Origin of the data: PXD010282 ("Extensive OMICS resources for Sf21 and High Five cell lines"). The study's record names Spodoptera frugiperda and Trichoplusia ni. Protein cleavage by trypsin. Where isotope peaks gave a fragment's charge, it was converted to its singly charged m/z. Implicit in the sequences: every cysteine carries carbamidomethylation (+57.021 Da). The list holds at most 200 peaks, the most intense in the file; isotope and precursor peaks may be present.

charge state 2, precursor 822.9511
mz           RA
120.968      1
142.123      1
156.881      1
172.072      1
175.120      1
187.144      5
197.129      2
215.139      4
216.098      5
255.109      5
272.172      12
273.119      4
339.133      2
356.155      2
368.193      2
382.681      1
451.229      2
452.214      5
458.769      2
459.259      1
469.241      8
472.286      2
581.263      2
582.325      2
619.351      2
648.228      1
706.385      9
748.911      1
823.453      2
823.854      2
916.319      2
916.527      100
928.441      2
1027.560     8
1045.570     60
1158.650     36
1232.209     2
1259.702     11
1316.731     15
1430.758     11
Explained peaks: 175.120 y1, 272.172 y2, 472.286 y4, 619.351 y5, 706.385 y6, 916.527 y8, 458.769 y8(2+), 1045.570 y9, 1158.650 y10, 1259.702 y11, 1316.731 y12, 1430.758 y13, 215.139 b2, 1027.560 y9-H2O, 197.129 b2-H2O, 368.193 b4-H2O, 469.241 b5-H2O, 582.325 b6-H2O, 187.144 a2, 172.072 NG internal, 216.098 TN internal, 255.109 TNG-H2O internal, 273.119 TNG internal
Candidate: LTNGTIEPLSFTVPR - high
Formula: C74H121N19O23; Monoisotopic mass: 1643.8883 Da; Explained intensity: 91%; Bonds covered: 11 of 14; Precursor neutral mass: 1643.888 Da; Order taken from the database: L1-T2, P8-L9, T12-V13